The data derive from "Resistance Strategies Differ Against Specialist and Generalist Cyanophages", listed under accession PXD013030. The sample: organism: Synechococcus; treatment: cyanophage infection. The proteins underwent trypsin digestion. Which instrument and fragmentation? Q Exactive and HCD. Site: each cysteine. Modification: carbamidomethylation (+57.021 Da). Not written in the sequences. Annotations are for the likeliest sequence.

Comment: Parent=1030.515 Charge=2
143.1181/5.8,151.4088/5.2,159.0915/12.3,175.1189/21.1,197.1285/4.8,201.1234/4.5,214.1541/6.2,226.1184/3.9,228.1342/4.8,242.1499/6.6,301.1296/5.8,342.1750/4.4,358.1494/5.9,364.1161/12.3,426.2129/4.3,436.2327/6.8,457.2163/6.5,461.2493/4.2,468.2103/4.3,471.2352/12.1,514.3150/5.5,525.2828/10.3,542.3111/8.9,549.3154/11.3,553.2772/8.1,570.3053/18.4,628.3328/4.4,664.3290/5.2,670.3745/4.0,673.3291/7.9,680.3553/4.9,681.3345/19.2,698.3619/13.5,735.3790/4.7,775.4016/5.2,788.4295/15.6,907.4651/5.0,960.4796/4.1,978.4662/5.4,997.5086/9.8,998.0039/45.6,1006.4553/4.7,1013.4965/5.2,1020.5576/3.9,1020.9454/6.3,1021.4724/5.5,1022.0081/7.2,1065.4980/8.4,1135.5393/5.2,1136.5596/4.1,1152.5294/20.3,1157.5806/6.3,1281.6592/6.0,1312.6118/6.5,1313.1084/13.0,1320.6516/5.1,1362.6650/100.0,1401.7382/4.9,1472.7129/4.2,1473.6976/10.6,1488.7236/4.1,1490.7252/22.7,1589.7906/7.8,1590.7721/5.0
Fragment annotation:
175.1189: y1+
436.2327: y4+
549.3154: y5+
735.3790: y7+
978.4662: y9+
1065.4980: y10+
1152.5294: y11+
1362.6650: y13+
1490.7252: y14+
1589.7906: y15+
471.2352: b4+
570.3053: b5+
698.3619: b6+
673.3291: y13-NH3++
1472.7129: y14-H2O+
1473.6976: y14-NH3+
553.2772: b5-NH3+
680.3553: b6-H2O+
681.3345: b6-NH3+
143.1181: a2+
542.3111: a5+
1022.0081: prec-NH3++
201.1234: int IS
226.1184: int QP
228.1342: int VQ
301.1296: int WN
342.1750: int NVQ
358.1494: int GWN
457.2163: int GWNV
159.0915: imm. W
Call: LGWNVQPISSNEADLGGFR (0.99)
Molecular formula: C91H138N26O29
Calculated mass: 2059.0123 Da
Share of listed intensity explained: 60%
Bond coverage: 10 of 18
Precursor neutral mass: 2059.015 Da